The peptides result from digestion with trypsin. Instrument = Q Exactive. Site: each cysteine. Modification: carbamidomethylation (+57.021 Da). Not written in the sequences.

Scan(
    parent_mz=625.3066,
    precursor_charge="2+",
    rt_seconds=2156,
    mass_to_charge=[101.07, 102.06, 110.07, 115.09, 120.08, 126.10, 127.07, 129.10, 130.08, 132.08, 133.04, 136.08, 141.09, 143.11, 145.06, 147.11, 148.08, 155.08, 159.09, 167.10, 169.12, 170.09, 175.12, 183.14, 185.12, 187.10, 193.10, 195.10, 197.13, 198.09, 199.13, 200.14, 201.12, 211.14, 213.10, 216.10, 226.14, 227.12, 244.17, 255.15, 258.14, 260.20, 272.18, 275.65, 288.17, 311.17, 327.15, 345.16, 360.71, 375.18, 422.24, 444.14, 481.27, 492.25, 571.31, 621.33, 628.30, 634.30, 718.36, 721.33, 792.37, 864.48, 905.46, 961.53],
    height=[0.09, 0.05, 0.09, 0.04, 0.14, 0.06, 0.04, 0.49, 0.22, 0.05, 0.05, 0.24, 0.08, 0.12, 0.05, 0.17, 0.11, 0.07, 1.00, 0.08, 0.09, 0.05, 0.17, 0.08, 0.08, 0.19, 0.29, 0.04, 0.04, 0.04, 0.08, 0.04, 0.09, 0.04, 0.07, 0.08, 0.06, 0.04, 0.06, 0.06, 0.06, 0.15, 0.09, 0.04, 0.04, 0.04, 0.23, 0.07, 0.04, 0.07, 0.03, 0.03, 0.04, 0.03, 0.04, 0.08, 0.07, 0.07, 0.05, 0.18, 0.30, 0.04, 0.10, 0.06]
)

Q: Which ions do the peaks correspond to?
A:
147.11,y1
260.20,y2
634.30,y6
721.33,y7
792.37,y8
905.46,y9
345.16,b3
129.10,y1-H2O
327.15,b3-H2O
198.09,internal ASG-H2O
216.10,internal ASG
159.09,immonium W

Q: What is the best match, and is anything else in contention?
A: GTWLASGSDDLK, high, 99%